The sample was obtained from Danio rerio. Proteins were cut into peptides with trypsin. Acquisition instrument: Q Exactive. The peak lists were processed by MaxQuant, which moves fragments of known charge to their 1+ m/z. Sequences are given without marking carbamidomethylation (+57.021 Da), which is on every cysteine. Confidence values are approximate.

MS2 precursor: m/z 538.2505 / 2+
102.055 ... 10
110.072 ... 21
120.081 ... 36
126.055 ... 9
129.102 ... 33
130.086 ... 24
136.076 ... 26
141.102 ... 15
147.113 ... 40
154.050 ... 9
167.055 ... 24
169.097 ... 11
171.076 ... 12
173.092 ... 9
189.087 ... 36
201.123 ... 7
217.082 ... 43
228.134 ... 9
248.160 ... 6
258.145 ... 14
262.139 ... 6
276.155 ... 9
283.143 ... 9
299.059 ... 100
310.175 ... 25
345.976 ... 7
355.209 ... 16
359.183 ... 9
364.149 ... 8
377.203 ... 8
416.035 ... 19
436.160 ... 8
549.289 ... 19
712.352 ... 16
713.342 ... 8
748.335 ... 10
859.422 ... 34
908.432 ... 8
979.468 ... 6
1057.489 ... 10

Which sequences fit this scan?
SEFYGHHAK [secure]

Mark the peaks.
{"immonium E": 102.055, "immonium H": 110.072, "immonium F": 120.081, "y1-H2O": 129.102, "y1-NH3": 130.086, "immonium Y": 136.076, "y1": 147.113, "a2": 189.087, "y2-NH3": 201.123, "b2": 217.082, "y3": 355.209, "b3": 364.149, "y5": 549.289, "y6": 712.352, "y7": 859.422}